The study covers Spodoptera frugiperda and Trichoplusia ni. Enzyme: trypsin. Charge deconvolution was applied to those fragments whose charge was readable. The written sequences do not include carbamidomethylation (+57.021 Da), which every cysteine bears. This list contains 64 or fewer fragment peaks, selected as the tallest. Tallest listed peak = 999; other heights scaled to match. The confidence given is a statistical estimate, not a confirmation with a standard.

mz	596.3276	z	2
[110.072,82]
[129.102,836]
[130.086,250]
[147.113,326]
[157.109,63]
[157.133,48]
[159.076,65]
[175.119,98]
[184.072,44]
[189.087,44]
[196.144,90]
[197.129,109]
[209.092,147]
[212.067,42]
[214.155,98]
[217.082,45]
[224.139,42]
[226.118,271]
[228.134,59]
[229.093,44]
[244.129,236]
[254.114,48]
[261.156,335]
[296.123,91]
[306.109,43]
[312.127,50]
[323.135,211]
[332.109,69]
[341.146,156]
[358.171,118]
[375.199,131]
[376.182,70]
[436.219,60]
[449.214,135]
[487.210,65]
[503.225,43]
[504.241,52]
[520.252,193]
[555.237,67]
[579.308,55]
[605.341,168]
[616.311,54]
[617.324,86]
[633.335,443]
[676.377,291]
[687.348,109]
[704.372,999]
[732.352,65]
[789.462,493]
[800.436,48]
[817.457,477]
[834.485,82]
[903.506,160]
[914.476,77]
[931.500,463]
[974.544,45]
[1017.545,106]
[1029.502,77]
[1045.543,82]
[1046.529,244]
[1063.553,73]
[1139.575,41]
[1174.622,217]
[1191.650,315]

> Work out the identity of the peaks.
m/z 129.10: y1-18
m/z 130.09: y1-17
m/z 147.11: y1
m/z 228.13: internal LN
m/z 229.09: internal NN
m/z 244.13: y2-17
m/z 261.16: y2
m/z 358.17: y3-17
m/z 375.20: y3
m/z 449.21: b3
m/z 503.23: b4-17
m/z 520.25: b4
m/z 605.34: a5
m/z 616.31: b5-17
m/z 633.34: b5
m/z 676.38: a6
m/z 687.35: b6-17
m/z 704.37: b6
m/z 789.46: a7
m/z 800.44: b7-17
m/z 817.46: b7
m/z 903.51: a8
m/z 914.48: b8-17
m/z 931.50: b8
m/z 1017.55: y9-18
m/z 1045.54: b9
m/z 1191.65: prec

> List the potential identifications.
RYEALALNNK
Conf.: 99%
Lower-ranked matches: none found

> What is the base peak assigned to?
The ion b6 accounts for m/z 704.372: the first 6 residues (RYEALA), charge 1+.

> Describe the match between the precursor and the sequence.
Calculated m/z: 596.3277; error: -0.1 ppm.

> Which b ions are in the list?
b3, b4, b5, b6, b7, b8 and b9.

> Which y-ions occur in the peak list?
y1, y2 and y3.